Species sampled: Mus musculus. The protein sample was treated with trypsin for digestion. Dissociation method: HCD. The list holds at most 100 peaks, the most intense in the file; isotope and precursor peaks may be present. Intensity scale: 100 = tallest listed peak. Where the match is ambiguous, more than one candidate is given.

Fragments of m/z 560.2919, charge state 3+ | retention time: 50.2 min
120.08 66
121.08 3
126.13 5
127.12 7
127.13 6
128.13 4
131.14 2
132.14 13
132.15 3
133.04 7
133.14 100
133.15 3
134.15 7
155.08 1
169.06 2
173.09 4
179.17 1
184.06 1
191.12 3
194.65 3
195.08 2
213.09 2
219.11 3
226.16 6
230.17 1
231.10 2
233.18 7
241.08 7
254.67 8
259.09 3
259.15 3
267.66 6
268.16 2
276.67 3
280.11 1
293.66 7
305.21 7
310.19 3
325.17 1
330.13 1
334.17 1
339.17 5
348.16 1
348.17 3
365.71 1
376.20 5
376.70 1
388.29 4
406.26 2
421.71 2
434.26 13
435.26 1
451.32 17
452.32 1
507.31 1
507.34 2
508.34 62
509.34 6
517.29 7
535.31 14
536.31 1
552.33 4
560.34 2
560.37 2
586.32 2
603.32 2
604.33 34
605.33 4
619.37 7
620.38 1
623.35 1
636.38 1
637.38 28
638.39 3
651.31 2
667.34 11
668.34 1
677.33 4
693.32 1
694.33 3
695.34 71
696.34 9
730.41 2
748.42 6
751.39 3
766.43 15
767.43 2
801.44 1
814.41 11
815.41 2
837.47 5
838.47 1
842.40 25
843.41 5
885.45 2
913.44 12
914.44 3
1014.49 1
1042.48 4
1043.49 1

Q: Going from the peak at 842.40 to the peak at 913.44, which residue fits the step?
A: Peak-to-peak difference 71.04; matches alanine (A), residue mass 71.04.

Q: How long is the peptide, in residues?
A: 9 residues long.

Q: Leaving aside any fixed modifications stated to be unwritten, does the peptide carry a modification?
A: Yes, namely a TMTpro tag on the N-terminus, carbamidomethylation on C3 and a TMTpro tag on K9.

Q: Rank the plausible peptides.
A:
1. (+304.21)-ETC(+57.02)FAEEGK(+304.21): confident

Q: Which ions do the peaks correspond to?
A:
133.14,reporter ion
695.34,b3
120.08,immonium F
508.34,y2
637.38,y3
842.40,b4
451.32,y1
766.43,y4
535.31,b2
434.26,b1
132.14,reporter ion
913.44,b5
667.34,a3
814.41,a4
696.34,b3+i
254.67,y2^2
133.04,immonium C(cam)
305.21,tag ion
134.15,reporter ion
517.29,b2-H2O
619.37,y3-H2O
127.12,reporter ion
241.08,internal EE-H2O
226.16,y1^2
748.42,y4-H2O
509.34,y2+i
127.13,reporter ion
843.41,b4+i
126.13,reporter ion
837.47,y5
128.13,reporter ion
1042.48,b6
677.33,b3-H2O
259.09,internal EE
638.39,y3+i
219.11,internal FA
191.12,internal FA-CO
121.08,immonium F+i
914.44,b5+i
310.19,y3-H2O^2
132.15,reporter ion
133.15,reporter ion
767.43,y4+i
131.14,reporter ion
885.45,a5
231.10,internal EE-CO
815.41,a4+i
406.26,a1
452.32,y1+i
348.16,internal FAE
668.34,a3+i
838.47,y5+i
536.31,b2+i
435.26,b1+i
507.31,a2
1043.49,b6+i
330.13,internal AEE
1014.49,a6
620.38,y3-H2O+i

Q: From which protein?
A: Albumin (ALB, P02768, Homo sapiens), residues 589 to 597.

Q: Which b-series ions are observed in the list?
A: b1, b2, b3, b4, b5 and b6.

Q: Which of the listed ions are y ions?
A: y1, y2, y3, y4 and y5.